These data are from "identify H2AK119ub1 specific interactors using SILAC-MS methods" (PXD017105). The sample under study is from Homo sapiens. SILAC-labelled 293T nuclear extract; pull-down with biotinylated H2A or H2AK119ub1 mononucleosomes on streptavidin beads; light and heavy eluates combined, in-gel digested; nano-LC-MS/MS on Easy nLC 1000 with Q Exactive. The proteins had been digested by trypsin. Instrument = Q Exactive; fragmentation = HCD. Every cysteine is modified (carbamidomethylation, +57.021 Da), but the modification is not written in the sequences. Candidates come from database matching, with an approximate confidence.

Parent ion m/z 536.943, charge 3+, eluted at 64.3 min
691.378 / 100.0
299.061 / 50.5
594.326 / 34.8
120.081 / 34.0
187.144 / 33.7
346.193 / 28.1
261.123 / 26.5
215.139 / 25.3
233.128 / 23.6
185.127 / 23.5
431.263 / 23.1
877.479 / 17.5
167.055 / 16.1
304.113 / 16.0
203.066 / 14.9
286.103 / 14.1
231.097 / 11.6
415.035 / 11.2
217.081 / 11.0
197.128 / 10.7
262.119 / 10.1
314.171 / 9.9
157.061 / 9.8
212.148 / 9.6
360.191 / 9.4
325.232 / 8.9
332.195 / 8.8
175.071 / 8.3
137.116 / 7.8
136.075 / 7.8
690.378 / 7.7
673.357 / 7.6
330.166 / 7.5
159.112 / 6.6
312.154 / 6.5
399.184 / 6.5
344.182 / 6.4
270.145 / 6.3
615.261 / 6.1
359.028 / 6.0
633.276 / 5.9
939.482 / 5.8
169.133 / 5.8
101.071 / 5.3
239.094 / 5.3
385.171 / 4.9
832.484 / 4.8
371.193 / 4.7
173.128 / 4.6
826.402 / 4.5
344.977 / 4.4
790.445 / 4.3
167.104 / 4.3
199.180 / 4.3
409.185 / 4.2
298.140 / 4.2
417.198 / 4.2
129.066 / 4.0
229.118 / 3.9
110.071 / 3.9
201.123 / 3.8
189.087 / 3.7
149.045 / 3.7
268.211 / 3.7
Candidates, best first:
1) SDTIDTVSVPYVFR(+10.01) [99%]
Molecular formula: C66[13C]6H111N13[15N]4O24; Theoretical neutral mass: 1607.8071 Da; Intensity explained: 67%; Bonds covered: 11 of 13; Taxon: Homo sapiens
Peaks accounted for:
y1 185.127
y2 332.195
y3 431.263
y4 594.326
y5 691.378
y5^2 346.193
y6 790.445
y7 877.479
b2 203.066
b3 304.113
b4 417.198
b6 633.276
b3-18 286.103
b4-18 399.184
b6-18 615.261
a2 175.071
int VP-28 169.133
int TV-28 173.128
int TI-28 187.144
int DT-28 189.087
int VP 197.128
int TV 201.123
int TI 215.139
int DT 217.081
int ID 229.118
int PY-28 233.128
int PY 261.123
int DTI-18 312.154
int DTI 330.166
int VPY 360.191
immonium F 120.081
immonium Y 136.075